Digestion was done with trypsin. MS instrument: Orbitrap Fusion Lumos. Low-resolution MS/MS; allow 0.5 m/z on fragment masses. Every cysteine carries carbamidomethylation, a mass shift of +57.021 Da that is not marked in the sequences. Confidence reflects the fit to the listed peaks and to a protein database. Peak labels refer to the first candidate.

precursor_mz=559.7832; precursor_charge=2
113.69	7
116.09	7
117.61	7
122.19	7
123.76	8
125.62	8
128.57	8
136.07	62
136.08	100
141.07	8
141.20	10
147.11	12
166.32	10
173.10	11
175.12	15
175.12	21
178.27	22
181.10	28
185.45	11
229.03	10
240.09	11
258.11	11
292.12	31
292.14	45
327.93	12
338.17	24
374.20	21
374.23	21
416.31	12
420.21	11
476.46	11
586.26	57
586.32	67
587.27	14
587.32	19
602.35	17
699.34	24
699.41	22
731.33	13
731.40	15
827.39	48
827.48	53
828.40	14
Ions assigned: [(175.12, "y1"), (374.20, "y3"), (586.32, "y5"), (699.34, "y6"), (827.48, "y7"), (292.14, "b2"), (420.21, "b3"), (602.35, "a5"), (587.27, "y5 isotope"), (828.40, "y7 isotope")]
Putative IDs: {"YQQLPDAQR": "99%"}
Modified residues: none
Elemental formula: C48H75N15O16
Bond coverage: 5 of 8
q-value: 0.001
Residues whose order the peaks leave open: Y1-Q2, P5-D6, A7-Q8